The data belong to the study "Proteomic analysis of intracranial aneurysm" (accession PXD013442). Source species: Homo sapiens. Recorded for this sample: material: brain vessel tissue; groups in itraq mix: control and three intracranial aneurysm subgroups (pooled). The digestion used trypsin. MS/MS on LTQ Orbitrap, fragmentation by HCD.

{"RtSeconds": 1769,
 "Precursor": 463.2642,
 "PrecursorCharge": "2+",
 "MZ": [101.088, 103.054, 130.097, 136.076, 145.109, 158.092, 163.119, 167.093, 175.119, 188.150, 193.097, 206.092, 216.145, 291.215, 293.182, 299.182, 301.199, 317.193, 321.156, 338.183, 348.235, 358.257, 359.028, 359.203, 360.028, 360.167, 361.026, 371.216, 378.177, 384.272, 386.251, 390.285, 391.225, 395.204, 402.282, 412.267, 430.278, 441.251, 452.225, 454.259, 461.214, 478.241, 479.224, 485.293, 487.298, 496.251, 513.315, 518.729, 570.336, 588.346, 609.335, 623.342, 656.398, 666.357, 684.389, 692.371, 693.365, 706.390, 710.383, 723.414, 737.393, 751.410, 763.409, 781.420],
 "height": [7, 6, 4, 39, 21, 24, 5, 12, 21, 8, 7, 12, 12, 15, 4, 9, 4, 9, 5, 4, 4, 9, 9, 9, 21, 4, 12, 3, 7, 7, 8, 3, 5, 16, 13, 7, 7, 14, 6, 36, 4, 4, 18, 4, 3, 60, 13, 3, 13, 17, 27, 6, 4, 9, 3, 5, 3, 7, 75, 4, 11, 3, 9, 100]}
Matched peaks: y1 (175.119), y2 (338.183), y3 (395.204), y4 (496.251), y5 (609.335), y6 (710.383), b1 (216.145), b2 (317.193), b3 (430.278), b5 (588.346), b6 (751.410), y1-NH3 (158.092), y2-NH3 (321.156), y3-NH3 (378.177), y4-H2O (478.241), y4-NH3 (479.224), y6-H2O (692.371), b2-H2O (299.182), b3-H2O (412.267), b4-H2O (513.315), b5-H2O (570.336), a1 (188.150), a3 (402.282), a6 (723.414), prec-H2O 2+ (454.259), Y immonium (136.076), whole tag (145.109)
Peptide: (itraq4)-ATITGYR
Confidence: secure, 99%
Modifications: an iTRAQ 4-plex tag on the N-terminus
Elemental formula: C38[13C]3H68N11[15N]O12
Precursor error: -1.3 ppm
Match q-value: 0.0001
Organism: Homo sapiens
Precursor neutral mass: 924.514 Da
Order taken from the database: none